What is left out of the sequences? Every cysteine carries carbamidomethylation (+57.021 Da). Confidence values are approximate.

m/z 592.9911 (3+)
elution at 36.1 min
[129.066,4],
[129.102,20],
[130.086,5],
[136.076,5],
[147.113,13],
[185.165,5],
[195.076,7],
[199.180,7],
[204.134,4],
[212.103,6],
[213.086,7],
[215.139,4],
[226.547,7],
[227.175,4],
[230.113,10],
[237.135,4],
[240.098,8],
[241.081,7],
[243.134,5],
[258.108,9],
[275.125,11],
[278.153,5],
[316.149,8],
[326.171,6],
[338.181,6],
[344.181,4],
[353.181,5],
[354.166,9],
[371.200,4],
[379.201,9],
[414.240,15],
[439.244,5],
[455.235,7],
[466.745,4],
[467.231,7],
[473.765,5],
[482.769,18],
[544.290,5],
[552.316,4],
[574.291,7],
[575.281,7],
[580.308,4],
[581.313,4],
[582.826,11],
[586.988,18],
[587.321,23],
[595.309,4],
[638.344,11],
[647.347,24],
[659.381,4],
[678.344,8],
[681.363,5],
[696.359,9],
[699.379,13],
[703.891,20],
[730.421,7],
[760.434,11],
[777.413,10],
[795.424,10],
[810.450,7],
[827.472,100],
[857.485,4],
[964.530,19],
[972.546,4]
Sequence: QELLETVHPANRLEK - almost certain, 99%
Chemical formula: C77H129N23O25
Calculated monoisotopic mass: 1775.9530 Da
Bond coverage: 9 of 14
Species: Fervidobacterium pennivorans
Measured neutral mass: 1775.951 Da
Residues the ladder does not order: Q1-E2, T6-V7, N11-E14
Explained peaks: y1 147.113, y5 659.381, y6 730.421, y7 827.472, y7^2 414.240, y8 964.530, y8^2 482.769, y10^2 582.826, y11^2 647.347, y12^2 703.891, y13^2 760.434, b2 258.108, y1-18 129.102, y1-17 130.086, y7-17 810.450, y8-18^2 473.765, y11-18^2 638.344, b2-18 240.098, b2-17 241.081, b3-18 353.181, b3-17 354.166, b5-18 595.309, b6-18 696.359, b7-18 795.424, b8-18^2 466.745, a2 230.113, parent-18^3 586.988, parent-17^3 587.321, internal-LL-28 199.180, internal-EL-28 215.139, internal-LL 227.175, internal-VH 237.135, internal-EL 243.134, internal-LET-18 326.171, internal-TVH 338.181, internal-LET 344.181, internal-PANR 439.244, internal-PANRLE 681.363

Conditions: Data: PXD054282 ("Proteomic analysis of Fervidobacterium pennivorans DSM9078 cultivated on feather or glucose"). Sample from Fervidobacterium pennivorans DSM 9078. The sample: strain: DSM 9078; genome: CP003260. Digested with trypsin. Instrument of acquisition: Orbitrap Exploris 480.